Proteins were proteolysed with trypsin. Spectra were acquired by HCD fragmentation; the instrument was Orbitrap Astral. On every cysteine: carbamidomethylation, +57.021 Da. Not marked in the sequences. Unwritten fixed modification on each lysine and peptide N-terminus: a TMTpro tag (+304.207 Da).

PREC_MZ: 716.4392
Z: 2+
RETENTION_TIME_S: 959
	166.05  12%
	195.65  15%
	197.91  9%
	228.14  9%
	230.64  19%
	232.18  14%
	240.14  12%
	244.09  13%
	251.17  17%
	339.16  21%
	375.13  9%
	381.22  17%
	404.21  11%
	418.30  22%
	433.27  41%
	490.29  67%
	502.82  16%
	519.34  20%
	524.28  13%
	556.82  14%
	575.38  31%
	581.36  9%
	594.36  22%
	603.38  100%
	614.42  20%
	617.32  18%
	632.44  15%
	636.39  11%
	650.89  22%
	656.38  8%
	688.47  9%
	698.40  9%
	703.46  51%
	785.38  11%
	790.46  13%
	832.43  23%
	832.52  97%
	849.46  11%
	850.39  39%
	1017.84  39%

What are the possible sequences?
{"LTLAELNQIL": 0.95}

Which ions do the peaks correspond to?
* 832.52 = b5
* 703.46 = b4
* 418.30 = b1
* 614.42 = b3-H2O
* 519.34 = b2
* 632.44 = b3

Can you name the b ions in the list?
b1, b2, b3, b4 and b5.

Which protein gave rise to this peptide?
Glycogen debranching enzyme (AGL, P35573), residues 899 to 908.

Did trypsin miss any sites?
The peptide contains none.